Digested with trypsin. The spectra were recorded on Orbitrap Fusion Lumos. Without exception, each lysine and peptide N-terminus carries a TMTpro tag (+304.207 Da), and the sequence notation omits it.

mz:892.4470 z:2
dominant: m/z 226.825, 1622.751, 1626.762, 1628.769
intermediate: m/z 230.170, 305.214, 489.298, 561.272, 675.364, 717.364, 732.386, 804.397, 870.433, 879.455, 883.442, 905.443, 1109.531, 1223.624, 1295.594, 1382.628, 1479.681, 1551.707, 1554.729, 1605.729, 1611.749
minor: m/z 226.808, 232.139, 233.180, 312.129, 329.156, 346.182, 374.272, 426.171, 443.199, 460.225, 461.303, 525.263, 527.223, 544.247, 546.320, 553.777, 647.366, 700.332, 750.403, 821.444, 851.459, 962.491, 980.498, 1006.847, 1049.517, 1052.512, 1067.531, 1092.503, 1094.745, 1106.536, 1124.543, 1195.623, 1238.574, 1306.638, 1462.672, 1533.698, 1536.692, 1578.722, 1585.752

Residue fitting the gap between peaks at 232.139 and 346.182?
The gap equals 114.043 and corresponds to asparagine (N), which has a residue mass of 114.043.

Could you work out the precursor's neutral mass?
1782.879 Da, the result of (m/z minus 1.00728) times 2.

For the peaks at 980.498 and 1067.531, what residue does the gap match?
The step is 87.033; serine (S) has residue mass 87.032 and matches it.

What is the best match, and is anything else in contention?
  PSGEGFTSGVTNNGR: 99%

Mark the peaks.
y11 1109.531; p-H2O++ 883.442; intact tag 305.214; b4 675.364; y13 1295.594; y14 1382.628; b10 1223.624; y9 905.443; y5 561.272; y8 804.397; b2 489.298; b5 732.386; y7 717.364; b6 879.455; b7 980.498; b9 1124.543; a6 851.459; y4-NH3 443.199; y3 346.182; y10 1052.512; a4 647.366; y3-NH3 329.156; y12 1238.574; b8 1067.531; b3 546.320; y4 460.225; a10 1195.623; y2 232.139; b7-H2O 962.491; b8-H2O 1049.517; a2 461.303; y11-NH3 1092.503; y7-NH3 700.332; b9-H2O 1106.536; y5-NH3 544.247; a1 374.272

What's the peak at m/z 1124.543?
The ion b9 accounts for m/z 1124.543: the first 9 residues (PSGEGFTSG), charge 1+.

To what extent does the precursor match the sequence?
Calc. m/z 892.4483, error -1.5 ppm.

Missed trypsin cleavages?
The peptide contains none.

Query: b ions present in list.
b2, b3, b4, b5, b6, b7, b8, b9 and b10.